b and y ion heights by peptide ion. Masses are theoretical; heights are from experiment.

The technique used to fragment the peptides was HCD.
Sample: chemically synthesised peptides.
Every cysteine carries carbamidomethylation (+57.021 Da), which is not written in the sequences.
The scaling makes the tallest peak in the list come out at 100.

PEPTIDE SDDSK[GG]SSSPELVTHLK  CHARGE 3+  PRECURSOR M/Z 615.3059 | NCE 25
147.1128;10 = y1
203.0663;20 = b2
318.0932;10 = b3
355.7316;8 = y6(2+)
397.2558;7 = y3
468.7793;100 = y8(2+)
498.3035;21 = y4
512.2953;7 = y9(2+)
567.7309;7 = b10(2+)
597.3719;28 = y5
599.3273;21 = y11(2+)
647.2631;5 = b5
710.4559;34 = y6
720.3963;18 = y12(2+)
763.9123;16 = y13(2+)
821.4258;39 = y14(2+)
839.4985;15 = y7
878.9392;6 = y15(2+)
908.3592;30 = b8
936.5513;34 = y8
1023.5833;7 = y9
1134.4546;10 = b10
1197.6473;6 = y11

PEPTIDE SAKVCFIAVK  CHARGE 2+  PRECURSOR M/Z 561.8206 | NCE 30
147.1128;63 = y1
159.0764;15 = b2
246.1812;25 = y2
287.1714;17 = b3
317.2183;24 = y3
347.1731;3 = b6(2+)
386.2398;35 = b4
403.7151;7 = b7(2+)
430.3024;8 = y4
439.2336;4 = b8(2+)
482.7860;100 = y8(2+)
518.3046;16 = y9(2+)
546.2704;8 = b5
577.3708;13 = y5
693.3389;13 = b6
737.4014;84 = y6
806.4229;19 = b7
836.4698;93 = y7
877.4600;32 = b8
964.5648;19 = y8
976.5284;13 = b9

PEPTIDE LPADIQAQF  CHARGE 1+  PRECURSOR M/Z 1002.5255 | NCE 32
211.1441;10 = b2
282.1812;7 = b3
294.1448;6 = y2
365.1819;2 = y3
397.2082;100 = b4
493.2405;3 = y4
510.2922;24 = b5
638.3508;21 = b6
709.3879;12 = b7
837.4465;4 = b8
889.4414;3 = y8

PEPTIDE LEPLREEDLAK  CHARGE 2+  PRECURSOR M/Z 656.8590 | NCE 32
147.1128;45 = y1
218.1499;33 = y2
243.1339;24 = b2
331.2340;28 = y3
446.2609;5 = y4
491.7456;4 = b8(2+)
535.7957;100 = y9(2+)
548.2877;3 = b9(2+)
575.3035;2 = y5
600.3170;9 = y10(2+)
609.3719;3 = b5
704.3461;2 = y6
738.4145;3 = b6
860.4472;3 = y7
867.4570;6 = b7
973.5313;2 = y8
982.4840;75 = b8
1070.5841;48 = y9
1095.5681;26 = b9
1166.6052;32 = b10
1199.6266;2 = y10

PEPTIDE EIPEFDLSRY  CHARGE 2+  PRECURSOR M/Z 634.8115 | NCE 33
182.0812;2 = y1
243.1339;7 = b2
338.1823;2 = y2
425.2143;11 = y3
513.7482;100 = y8(2+)
538.2984;25 = y4
653.3253;27 = y5
800.3937;91 = y6
929.4363;50 = y7
1026.4891;77 = y8